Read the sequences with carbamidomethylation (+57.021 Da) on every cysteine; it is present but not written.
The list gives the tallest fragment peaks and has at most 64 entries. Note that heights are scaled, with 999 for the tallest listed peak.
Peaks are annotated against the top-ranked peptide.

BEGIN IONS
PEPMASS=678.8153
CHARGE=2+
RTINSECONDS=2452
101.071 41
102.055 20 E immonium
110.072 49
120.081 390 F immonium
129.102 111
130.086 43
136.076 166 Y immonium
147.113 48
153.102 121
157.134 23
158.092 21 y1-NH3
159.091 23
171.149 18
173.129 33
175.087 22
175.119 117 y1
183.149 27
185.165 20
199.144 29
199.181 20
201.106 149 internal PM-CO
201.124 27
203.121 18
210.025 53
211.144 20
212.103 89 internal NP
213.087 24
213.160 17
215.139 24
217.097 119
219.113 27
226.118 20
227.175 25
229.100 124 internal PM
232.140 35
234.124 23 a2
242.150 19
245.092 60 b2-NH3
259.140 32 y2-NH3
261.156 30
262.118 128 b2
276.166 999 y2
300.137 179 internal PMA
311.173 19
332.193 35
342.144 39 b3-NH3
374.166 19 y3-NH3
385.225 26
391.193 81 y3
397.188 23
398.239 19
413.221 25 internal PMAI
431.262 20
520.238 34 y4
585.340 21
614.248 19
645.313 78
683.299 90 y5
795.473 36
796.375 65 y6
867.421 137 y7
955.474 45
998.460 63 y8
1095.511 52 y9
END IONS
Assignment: FNPMAIYEN(deam)TR
Match probability: 0.99
PTMs: deamidation on N9
Elemental formula: C60H89N15O19S
Monoisotopic mass: 1355.6180 Da
Precursor mass error: -1.4 ppm
Matched intensity: 68%
Species: Homo sapiens
Neutral mass: 1355.616 Da

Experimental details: Sample: Homo sapiens. Experimental condition: material: ejaculated spermatozoa. Cleavage enzyme: trypsin. Tandem mass spectra were obtained by HCD.